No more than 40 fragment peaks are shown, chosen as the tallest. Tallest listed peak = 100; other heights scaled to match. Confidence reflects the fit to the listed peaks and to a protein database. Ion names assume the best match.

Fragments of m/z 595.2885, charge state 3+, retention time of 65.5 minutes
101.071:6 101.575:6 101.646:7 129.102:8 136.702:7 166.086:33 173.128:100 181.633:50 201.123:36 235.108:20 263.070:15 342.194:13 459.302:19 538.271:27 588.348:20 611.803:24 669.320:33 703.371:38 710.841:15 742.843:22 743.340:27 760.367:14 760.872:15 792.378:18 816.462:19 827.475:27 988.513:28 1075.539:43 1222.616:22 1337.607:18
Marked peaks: 459.302 -> y4, 588.348 -> y5, 703.371 -> y6, 816.462 -> y7, 988.513 -> y9, 1075.539 -> y10, 538.271 -> y10^2, 1222.616 -> y11, 611.803 -> y11^2, 1337.607 -> y12, 669.320 -> y12^2, 742.843 -> y13^2, 792.378 -> y14^2, 201.123 -> b2, 710.841 -> y13-CH4SO^2, 173.128 -> a2, 235.108 -> internal FS, 263.070 -> internal M[+15.9949]D, 743.340 -> y13^2 M+1
Leading candidate: TVVM[+15.9949]DFSGDIDEGVKR
Match confidence: 99%
Formula: C75H122N20O28S; Precursor error: -1.2 ppm; Intensity explained: 74%; Bond coverage: 10 of 15; Measured neutral mass: 1782.844 Da; Specificity: one end was not made by the enzyme; Residues the ladder does not order: T1-V2, G8-D9, G13-R16

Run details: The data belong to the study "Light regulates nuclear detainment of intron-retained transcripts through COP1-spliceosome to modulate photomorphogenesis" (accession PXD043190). Sample source (organism): Arabidopsis thaliana. Sample details: genotype: DCS2 overexpression (YFP tag); treatment: immunoprecipitation bait DCS2 (YFP tag). Digestion of the proteins employed trypsin. Precursors were fragmented using HCD; instrument: Orbitrap Fusion.